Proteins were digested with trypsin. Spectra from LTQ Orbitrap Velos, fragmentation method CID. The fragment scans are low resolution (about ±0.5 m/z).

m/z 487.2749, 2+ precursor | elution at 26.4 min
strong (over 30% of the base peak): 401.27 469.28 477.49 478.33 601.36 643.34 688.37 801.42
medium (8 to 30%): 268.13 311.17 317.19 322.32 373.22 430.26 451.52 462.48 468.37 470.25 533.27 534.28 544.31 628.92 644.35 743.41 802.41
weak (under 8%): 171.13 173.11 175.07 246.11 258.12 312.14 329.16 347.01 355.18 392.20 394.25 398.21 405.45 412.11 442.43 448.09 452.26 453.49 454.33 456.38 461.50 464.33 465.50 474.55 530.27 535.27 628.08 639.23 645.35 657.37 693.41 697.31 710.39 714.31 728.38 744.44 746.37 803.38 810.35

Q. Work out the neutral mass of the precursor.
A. 972.535 Da, which is the difference m/z − 1.00728 multiplied by 2.

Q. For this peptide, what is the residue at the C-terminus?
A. Residue: arginine (R).

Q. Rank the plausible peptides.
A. ATISGGGLAAR
Chance of being right: 0.99
Not ruled out: -

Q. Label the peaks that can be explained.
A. 801.42 y9, 688.37 y8, 401.27 y9^2, 601.36 y7, 469.28 b6-H2O, 802.41 y9+i, 544.31 y6 or b7, 373.22 b4, 268.13 b3-H2O, 430.26 y4 or b5, 317.19 y3, 355.18 b4-H2O, 175.07 y1, 728.38 b9, 246.11 y2, 258.12 a3, 710.39 b9-H2O, 173.11 b2, 657.37 b8

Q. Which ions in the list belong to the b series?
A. b2, b4, b8 and b9.